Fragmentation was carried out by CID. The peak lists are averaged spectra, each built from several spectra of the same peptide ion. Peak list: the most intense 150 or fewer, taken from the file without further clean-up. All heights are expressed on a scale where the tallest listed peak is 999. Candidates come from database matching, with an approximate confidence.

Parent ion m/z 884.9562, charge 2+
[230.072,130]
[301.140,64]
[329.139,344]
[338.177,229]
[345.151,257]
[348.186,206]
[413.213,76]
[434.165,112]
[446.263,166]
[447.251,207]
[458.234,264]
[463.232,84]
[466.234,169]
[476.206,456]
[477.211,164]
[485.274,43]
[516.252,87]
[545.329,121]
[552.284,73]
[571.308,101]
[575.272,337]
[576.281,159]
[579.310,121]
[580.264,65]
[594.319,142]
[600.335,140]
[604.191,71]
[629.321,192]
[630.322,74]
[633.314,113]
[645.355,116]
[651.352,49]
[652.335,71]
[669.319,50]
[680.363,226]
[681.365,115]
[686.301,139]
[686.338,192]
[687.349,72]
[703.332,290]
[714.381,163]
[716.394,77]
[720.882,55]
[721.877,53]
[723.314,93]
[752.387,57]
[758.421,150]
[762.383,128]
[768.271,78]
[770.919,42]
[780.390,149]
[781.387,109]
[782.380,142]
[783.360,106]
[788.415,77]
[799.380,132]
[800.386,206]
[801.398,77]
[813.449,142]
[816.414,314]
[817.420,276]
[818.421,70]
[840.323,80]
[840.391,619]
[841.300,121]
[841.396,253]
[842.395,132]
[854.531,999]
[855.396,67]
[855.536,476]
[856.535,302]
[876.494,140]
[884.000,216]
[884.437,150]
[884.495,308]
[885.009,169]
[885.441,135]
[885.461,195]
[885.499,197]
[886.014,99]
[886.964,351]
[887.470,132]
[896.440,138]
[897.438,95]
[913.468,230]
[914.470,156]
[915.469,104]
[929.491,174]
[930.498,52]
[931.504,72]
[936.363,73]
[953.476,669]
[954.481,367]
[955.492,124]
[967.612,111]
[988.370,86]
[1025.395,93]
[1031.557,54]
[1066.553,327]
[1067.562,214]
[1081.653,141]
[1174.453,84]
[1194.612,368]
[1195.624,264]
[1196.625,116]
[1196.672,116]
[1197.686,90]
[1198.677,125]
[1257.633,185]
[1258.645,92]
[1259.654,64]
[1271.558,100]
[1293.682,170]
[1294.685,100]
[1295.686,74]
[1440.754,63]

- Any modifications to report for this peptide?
  Yes: carbamidomethylation on C9.

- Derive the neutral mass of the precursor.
  With 1.00728 as the proton mass, (m/z − 1.00728) × 2 = 1767.898 Da.

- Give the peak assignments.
  338.18 (y2 +YR) | 466.23 (y3 +Q) | 579.31 (y4 +I) | 680.36 (y5 +T) | 840.39 (y6 +C(+57.02)) | 953.48 (y7 +I) | 1066.55 (y8 +L) | 1194.61 (y9 +Q) | 1293.68 (y10 +V) | 1440.75 (y11 +F) | 720.88 (y11²⁺) | 230.07 (b2 +DN) | 329.14 (b3 +V) | 476.21 (b4 +F) | 575.27 (b5 +V) | 703.33 (b6 +Q) | 816.41 (b7 +L) | 929.49 (b8 +I) | 686.30 (b6-NH3) | 799.38 (b7-NH3) | 788.42 (a7) | 477.21 (b4+i) | 576.28 (b5+i) | 681.37 (y5+i) | 817.42 (b7+i) | 818.42 (b7+2i) | 841.40 (y6+i) | 842.40 (y6+2i) | 930.50 (b8+i) | 954.48 (y7+i) | 955.49 (y7+2i) | 1067.56 (y8+i) | 1195.62 (y9+i) | 1196.63 (y9+2i) | 1294.69 (y10+i) | 1295.69 (y10+2i)

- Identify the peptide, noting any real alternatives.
  DNVFVQLIC(+57.02)TIQYR (confidence 0.99)

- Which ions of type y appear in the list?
  y2, y3, y4, y5, y6, y7, y8, y9, y10 and y11.

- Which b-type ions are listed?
  b2, b3, b4, b5, b6, b7 and b8.

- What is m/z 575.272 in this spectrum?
  Assignment for m/z 575.272: b5, i.e. the first 5 residues (DNVFV), charge 1+.